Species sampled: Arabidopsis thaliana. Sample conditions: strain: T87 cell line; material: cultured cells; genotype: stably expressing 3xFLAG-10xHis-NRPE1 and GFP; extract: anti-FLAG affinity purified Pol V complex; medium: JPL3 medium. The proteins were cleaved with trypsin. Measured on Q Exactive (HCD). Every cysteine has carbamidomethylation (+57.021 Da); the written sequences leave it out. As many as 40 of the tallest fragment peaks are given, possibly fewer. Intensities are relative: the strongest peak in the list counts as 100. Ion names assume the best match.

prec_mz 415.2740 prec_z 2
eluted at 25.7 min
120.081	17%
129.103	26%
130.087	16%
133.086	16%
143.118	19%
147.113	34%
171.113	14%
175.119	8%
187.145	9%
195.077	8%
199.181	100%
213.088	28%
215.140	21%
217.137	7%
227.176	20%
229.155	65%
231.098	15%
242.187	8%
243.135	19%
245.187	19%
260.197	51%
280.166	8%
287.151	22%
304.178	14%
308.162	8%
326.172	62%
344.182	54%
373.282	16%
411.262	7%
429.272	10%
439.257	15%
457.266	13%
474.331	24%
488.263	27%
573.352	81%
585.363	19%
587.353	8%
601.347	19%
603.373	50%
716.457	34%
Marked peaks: 147.113 [y1+], 260.197 [y2+], 373.282 [y3+], 474.331 [y4+], 603.373 [y5+], 716.457 [y6+], 227.176 [b2+], 457.266 [b4+], 129.103 [y1-H2O+], 130.087 [y1-NH3+], 242.187 [y2-H2O+], 229.155 [y4-NH3++], 585.363 [y5-H2O+], 439.257 [b4-H2O+], 199.181 [a2+], 429.272 [a4+], 187.145 [TL-CO internal], 213.088 [ET-H2O internal], 215.140 [TL internal], 231.098 [ET internal], 243.135 [LE internal], 326.172 [LET-H2O internal], 344.182 [LET internal]
ID: LLETLLK (confident)
Mods: none | Chemical formula: C39H72N8O11 | Theoretical neutral mass: 828.5321 Da | Explained intensity: 70% | Stretches of unproven order: none